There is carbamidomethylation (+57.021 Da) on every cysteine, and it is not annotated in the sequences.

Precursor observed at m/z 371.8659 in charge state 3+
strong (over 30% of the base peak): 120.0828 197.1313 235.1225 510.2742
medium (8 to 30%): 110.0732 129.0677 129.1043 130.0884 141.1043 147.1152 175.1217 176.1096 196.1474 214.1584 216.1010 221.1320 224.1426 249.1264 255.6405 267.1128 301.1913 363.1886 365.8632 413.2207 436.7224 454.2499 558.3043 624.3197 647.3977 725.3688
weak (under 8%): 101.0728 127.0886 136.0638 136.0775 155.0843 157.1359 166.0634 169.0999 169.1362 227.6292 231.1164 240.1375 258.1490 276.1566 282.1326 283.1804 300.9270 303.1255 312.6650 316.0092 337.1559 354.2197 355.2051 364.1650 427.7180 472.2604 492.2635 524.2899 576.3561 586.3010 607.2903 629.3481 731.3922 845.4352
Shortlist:
* QIFTNPHEK - near certain, 99%
Mods: none
Formula: C50H76N14O15
Calculated monoisotopic mass: 1112.5615 Da
From protein: Phosphate ABC transporter ATP-binding protein (pstB, A0A2R7ZY39)
Residues: 235-243
Precursor neutral mass: 1112.576 Da
Explained peaks:
| m/z | ion |
|---|---|
| 120.0828 | imm F |
| 235.1225 | internal PH |
| 510.2742 | y4 |
| 129.1043 | y1-H2O |
| 110.0732 | imm H |
| 413.2207 | y3 |
| 255.6405 | y4++ |
| 221.1320 | internal FT-CO |
| 725.3688 | y6 |
| 224.1426 | b2-H2O |
| 147.1152 | y1 |
| 365.8632 | p-H2O+++ |
| 214.1584 | a2 |
| 624.3197 | y5 |
| 130.0884 | y1-NH3 |
| 436.7224 | y7++ |
| 267.1128 | internal HE |
| 249.1264 | internal FT |
| 363.1886 | y6++ |
| 216.1010 | internal TN |
| 258.1490 | y2-H2O |
| 276.1566 | y2 |
| 472.2604 | b4-H2O |
| 492.2635 | y4-H2O |
| 364.1650 | internal PHE |
| 231.1164 | internal FT-H2O |
| 586.3010 | b5-H2O |
| 607.2903 | y5-NH3 |
| 312.6650 | y5++ |
| 101.0728 | a1 |
| 427.7180 | y7-H2O++ |

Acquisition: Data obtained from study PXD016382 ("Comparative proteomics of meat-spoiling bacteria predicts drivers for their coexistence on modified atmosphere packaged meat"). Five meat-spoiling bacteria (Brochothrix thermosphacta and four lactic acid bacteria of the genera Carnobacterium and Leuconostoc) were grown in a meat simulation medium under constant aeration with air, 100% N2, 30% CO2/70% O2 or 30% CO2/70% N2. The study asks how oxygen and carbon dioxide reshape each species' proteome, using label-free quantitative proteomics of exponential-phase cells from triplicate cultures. Experimental condition: material: bacterial cells; medium: meat simulation medium; time: exponential growth phase. The protein sample was treated with trypsin for digestion. Spectra from Q Exactive HF-X, fragmentation method HCD.